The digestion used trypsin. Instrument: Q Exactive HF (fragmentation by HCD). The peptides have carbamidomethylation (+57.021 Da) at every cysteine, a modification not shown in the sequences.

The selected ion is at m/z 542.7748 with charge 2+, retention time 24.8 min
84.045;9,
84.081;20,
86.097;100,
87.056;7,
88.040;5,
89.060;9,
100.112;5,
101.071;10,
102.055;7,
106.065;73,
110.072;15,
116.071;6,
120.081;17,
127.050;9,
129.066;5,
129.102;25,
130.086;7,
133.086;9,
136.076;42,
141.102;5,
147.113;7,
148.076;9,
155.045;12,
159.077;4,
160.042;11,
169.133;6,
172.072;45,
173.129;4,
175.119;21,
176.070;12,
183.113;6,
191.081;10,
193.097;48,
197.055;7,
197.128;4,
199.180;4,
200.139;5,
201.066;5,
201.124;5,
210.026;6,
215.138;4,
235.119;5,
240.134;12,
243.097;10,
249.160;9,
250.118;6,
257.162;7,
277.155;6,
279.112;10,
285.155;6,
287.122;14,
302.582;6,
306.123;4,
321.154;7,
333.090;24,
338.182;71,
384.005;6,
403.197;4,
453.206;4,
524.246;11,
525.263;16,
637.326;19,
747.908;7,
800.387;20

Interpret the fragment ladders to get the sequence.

The precursor ion (m/z 542.7748, charge 2+) has a neutral mass of 1083.535 Da.

From a start of water plus a proton (19.018), the y ions read from the C-terminal end:
y1 175.119: +156.101 = R
y2 338.182: +163.063 = Y
y3 453.206: +115.024 = D
y4 524.246: +71.040 = A
y5 637.326: +113.080 = L/I
y6 800.387: +163.061 = Y
What remains between the final y ion and the whole peptide (MH+)? 284.16 = a gap that fits Q + R (order open)

Here is the b series, read from the N-terminus and starting from a proton (1.007):
b2 172.072: +171.065 = a gap that fits G + N (order open)
b3 285.155: +113.083 = L/I

That gives [gap 171.065]LYLADYR; these steps do not settle the rest. I and L are not distinguished.

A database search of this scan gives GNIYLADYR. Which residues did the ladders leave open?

- GN: calculated 171.064, observed 171.065
Calculated mass 1083.535 Da; observed 1083.535 Da.

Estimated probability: 0.99
Ion assignments:
mz,ion
86.097,immonium L/I
87.056,immonium N
88.040,immonium D
136.076,immonium Y
155.045,b2-NH3
172.072,b2
175.119,y1
249.160,int IY-CO
257.162,a3
277.155,int IY
285.155,b3
321.154,y2-NH3
338.182,y2
453.206,y3
524.246,y4
637.326,y5
800.387,y6